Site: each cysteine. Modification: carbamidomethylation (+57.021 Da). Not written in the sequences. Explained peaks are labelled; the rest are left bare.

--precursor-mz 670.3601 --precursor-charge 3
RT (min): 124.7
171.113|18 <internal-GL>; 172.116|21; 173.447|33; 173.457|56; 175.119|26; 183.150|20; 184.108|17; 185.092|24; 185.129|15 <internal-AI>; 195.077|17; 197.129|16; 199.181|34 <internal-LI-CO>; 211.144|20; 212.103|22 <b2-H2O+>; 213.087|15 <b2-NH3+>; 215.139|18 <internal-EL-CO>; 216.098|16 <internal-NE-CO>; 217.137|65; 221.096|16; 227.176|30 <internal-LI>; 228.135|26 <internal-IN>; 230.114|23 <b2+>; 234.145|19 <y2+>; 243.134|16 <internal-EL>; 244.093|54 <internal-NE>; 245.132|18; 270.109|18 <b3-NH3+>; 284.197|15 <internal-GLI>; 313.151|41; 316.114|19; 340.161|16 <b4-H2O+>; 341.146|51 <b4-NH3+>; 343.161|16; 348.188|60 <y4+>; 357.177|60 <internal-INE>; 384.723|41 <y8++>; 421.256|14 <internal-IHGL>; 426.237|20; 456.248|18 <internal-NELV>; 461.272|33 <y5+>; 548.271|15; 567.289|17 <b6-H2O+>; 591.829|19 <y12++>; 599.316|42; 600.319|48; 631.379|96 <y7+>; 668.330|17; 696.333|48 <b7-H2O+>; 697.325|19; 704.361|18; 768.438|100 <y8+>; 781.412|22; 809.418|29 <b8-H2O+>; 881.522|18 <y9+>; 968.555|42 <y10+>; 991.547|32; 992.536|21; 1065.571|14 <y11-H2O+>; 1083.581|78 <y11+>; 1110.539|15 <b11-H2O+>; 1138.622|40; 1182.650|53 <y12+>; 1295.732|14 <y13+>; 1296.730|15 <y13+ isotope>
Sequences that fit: {"QTGAINELVDSIHGLIGGSK": 0.99}
Modifications: none; Chemical formula: C86H145N25O30; Precursor mass error: -0.2 ppm; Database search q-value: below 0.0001; Taxon: Fusobacterium nucleatum; Order taken from the database: Q1-T2, G3-E7, G14-L15, S19-K20

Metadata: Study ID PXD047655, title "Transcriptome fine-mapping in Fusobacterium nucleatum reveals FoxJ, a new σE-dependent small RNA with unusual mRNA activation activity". Origin (species): Fusobacterium nucleatum subsp. nucleatum ATCC 23726. Recorded for this sample: strain: ATCC 23726; material: cells; genome: NZ_CP028109.1. The proteins underwent trypsin digestion. The mass spectrometer used was Orbitrap Fusion, with HCD as the fragmentation method.